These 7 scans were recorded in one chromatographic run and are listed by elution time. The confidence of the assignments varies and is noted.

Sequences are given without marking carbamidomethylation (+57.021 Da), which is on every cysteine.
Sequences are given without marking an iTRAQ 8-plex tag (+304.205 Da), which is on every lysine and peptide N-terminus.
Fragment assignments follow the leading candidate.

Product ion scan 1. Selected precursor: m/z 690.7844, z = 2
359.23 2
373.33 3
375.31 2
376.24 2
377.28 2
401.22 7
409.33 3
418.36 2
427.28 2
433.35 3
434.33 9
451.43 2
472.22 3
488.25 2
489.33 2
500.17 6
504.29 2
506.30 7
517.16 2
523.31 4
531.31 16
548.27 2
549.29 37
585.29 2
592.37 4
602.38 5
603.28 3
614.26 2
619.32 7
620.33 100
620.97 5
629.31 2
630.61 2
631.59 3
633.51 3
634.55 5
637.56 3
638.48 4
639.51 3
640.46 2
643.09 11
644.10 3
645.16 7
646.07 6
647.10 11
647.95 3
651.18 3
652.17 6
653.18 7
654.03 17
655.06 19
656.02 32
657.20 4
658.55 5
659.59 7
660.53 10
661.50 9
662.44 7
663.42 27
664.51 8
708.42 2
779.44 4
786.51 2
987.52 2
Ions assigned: none
Proposed sequence: no confident match

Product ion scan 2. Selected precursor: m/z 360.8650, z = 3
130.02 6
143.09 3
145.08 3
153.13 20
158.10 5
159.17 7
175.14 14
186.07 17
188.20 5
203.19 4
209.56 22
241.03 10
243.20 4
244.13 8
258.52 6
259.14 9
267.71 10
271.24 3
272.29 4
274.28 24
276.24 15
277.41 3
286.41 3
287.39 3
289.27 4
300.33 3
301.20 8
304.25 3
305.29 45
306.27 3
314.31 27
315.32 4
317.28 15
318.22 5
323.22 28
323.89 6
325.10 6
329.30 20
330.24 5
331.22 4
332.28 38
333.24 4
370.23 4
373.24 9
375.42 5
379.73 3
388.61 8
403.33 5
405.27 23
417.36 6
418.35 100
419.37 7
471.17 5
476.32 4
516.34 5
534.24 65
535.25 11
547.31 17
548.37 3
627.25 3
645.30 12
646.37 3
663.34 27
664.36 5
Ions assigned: none
Proposed sequence: unassigned

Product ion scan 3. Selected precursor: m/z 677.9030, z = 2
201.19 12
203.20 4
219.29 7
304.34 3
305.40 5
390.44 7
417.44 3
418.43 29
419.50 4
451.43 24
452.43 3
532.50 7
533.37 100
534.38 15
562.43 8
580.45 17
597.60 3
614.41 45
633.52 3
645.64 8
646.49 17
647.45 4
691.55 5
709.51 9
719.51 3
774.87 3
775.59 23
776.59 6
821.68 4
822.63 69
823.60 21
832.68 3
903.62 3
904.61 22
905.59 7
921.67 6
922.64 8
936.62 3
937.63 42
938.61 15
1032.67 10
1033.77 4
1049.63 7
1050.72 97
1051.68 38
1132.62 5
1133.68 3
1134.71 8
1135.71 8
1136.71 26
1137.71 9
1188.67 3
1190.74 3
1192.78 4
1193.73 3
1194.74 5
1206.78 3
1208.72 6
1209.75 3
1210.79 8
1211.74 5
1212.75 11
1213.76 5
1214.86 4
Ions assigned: none
Proposed sequence: no reliable match

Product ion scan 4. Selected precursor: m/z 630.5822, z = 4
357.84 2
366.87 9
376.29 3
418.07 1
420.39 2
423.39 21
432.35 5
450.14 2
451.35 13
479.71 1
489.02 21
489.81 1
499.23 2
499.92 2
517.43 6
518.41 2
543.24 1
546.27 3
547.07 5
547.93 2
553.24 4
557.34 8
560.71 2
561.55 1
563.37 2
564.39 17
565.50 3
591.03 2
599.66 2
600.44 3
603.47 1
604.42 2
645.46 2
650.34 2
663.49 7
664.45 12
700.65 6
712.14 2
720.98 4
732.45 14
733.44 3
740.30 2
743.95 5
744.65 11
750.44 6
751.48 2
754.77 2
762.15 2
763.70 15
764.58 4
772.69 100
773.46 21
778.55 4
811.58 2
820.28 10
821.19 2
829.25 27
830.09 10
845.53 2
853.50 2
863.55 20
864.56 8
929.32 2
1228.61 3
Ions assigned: 700.65 [y12^2+], 743.95 [y13^2+ +S], 772.69 [y14^2+ +G], 829.25 [y15^2+ +L], 553.24 [y15^3+], 564.39 [b3 +DGS], 663.49 [b4 +V], 750.44 [b5 +S], 863.55 [b6 +I], 489.02 [b7^2+ +L], 763.70 [y14-18^2+], 820.28 [y15-18^2+], 546.27 [b3-18], 645.46 [b4-18], 732.45 [b5-18], 565.50 [b3 13C], 733.44 [b5-18 13C], 751.48 [b5 13C], 864.56 [b6 13C]
Proposed sequence: DGSVSILGSDDATTCHIVVLR
Est. probability: 99%
Modified residues: only the fixed ones | Calculated monoisotopic mass: 2518.3004 Da | Error: -0.3 ppm

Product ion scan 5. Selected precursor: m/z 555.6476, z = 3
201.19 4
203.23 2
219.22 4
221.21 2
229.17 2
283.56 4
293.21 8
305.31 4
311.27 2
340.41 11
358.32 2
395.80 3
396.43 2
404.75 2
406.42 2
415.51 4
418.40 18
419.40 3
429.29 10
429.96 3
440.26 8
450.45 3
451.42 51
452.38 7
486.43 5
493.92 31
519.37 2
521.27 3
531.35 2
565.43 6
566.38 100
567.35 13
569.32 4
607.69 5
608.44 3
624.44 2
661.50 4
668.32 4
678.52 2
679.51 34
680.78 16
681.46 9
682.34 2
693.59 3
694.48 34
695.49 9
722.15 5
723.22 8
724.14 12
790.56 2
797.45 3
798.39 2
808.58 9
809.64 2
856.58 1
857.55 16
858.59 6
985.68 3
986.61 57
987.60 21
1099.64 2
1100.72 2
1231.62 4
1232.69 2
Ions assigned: 451.42 [y1 +K], 566.38 [y2 +D], 679.51 [y3 +L], 340.41 [y3^2+], 808.58 [y4 +E], 404.75 [y4^2+], 486.43 [y5^2+ +Y], 418.40 [b1 +I], 694.48 [b3 +EF], 857.55 [b4 +Y], 429.29 [b4^2+], 986.61 [b5 +E], 493.92 [b5^2+], 1099.64 [b6 +L], 661.50 [y3-18], 395.80 [y4-18^2+], 419.40 [b1 13C], 452.38 [y1 13C], 567.35 [y2 13C], 695.49 [b3 13C], 809.64 [y4 13C], 858.59 [b4 13C], 987.60 [b5 13C]
Proposed sequence: IEFYELDK
Est. probability: 90%
Modified residues: only the fixed ones | Calculated monoisotopic mass: 1663.9282 Da | Error: -4.4 ppm

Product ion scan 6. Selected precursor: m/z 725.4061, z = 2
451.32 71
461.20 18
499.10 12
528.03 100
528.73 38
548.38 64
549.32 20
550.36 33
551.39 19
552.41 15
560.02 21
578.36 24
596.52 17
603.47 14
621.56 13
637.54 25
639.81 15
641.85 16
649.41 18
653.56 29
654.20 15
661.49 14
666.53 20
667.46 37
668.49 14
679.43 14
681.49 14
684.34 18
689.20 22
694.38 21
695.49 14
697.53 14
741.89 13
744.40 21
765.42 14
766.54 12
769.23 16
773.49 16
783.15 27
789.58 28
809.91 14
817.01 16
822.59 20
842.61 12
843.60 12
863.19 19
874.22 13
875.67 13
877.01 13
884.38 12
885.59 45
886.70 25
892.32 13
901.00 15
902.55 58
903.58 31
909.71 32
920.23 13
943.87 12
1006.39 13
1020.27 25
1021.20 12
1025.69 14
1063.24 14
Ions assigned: none
Proposed sequence: no peptide assigned

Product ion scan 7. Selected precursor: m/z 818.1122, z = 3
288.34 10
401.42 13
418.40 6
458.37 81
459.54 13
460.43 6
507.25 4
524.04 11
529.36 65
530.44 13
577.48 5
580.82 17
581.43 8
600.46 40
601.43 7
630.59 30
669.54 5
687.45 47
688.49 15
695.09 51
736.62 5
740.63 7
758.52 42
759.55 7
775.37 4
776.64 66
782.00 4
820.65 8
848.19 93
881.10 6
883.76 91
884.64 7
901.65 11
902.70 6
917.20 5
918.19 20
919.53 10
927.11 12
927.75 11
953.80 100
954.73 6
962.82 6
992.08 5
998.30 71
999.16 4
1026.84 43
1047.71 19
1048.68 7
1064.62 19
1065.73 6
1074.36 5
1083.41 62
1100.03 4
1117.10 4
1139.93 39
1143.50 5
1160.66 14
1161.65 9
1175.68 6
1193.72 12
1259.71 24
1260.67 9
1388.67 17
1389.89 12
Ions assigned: 288.34 [y2 +LR], 401.42 [y3 +L], 529.36 [y4 +Q], 630.59 [y5 +T], 901.65 [y8 +ATV], 418.40 [b1 +I], 776.64 [b13^2+], 962.82 [b17^2+], 1026.84 [b18^2+ +Q], 1083.41 [b19^2+ +L], 1139.93 [b20^2+ +L], 953.80 [b17-18^2+], 530.44 [y4 13C], 902.70 [y8 13C]
Proposed sequence: ICIMGESSGGALAATVTQLLR
Est. probability: 55%

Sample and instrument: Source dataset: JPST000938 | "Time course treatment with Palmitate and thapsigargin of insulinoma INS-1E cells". The specimen is from Rattus rattus. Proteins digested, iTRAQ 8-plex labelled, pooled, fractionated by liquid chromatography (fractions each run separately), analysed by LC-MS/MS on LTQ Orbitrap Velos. Experimental condition: material: INS-1E insulinoma cells; strain: INS-1E. Proteins were subjected to digestion with trypsin. Which instrument and fragmentation? LTQ Orbitrap Velos and CID. Fragment m/z values are accurate only to about 0.5.